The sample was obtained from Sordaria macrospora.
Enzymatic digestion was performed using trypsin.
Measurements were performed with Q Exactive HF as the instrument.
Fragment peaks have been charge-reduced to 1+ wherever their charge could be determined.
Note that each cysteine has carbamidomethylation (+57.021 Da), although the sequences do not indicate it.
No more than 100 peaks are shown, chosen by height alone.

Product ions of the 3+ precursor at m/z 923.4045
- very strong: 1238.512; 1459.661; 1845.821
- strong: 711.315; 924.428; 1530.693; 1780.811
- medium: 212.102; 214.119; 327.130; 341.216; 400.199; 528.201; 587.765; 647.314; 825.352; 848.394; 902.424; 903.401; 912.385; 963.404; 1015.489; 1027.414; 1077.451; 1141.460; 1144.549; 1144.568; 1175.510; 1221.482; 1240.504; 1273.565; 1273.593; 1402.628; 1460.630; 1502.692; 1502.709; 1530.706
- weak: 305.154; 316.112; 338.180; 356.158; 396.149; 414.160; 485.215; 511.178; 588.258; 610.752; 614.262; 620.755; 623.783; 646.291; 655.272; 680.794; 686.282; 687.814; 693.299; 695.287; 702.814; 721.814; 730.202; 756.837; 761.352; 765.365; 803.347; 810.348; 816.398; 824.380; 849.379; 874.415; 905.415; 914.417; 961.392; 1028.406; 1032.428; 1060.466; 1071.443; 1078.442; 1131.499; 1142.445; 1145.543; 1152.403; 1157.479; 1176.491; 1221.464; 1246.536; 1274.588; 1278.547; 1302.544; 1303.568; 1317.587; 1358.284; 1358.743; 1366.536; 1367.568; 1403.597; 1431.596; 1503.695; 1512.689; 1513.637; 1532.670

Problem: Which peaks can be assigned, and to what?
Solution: 338.180 (y2); 485.215 (y3); 614.262 (y4); 711.315 (y5); 356.158 (y5^2); 825.352 (y6); 912.385 (y7); 1027.414 (y8); 1141.460 (y9); 1238.512 (y10); 655.272 (y11^2); 214.119 (b2); 400.199 (b3); 765.365 (b6); 902.424 (b7); 1015.489 (b8); 1144.549 (b9); 1273.593 (b10); 1402.628 (b11); 1459.661 (b12); 1530.693 (b13); 647.314 (y5-CH4SO); 693.299 (y5-H2O); 761.352 (y6-CH4SO); 1077.451 (y9-CH4SO); 1221.482 (y10-NH3); 610.752 (y10-H2O^2); 1176.491 (y20-NH3^2); 721.814 (b12-NH3^2); 1512.689 (b13-H2O); 1513.637 (b13-NH3); 756.837 (b13-H2O^2); 963.404 (b17-H2O^2); 1502.692 (a13); 212.102 (internal PN); 316.112 (internal EEG); 327.130 (internal PND); 414.160 (internal PNDS); 528.201 (internal PNDSN); 1145.543 (b9 M+1); 1274.588 (b10 M+1); 1503.695 (a13 M+1)

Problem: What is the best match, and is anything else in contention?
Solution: VNWVEHHLEEEGAPNDSNPEM[Oxidation]YR - 0.99

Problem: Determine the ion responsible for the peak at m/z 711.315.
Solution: m/z 711.315 represents y5, namely the last 5 residues (PEMYR), charge 1+.

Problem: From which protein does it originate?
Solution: Dolichyl-diphosphooligosaccharide--protein glycosyltransferase subunit WBP1 (SMACR_01348, A0A8S8ZQY6), residues 294 to 316.

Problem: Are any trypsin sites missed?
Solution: The peptide contains none.

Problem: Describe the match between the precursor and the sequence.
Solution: The mass error is -0.6 ppm, as the calculated m/z is 923.4050.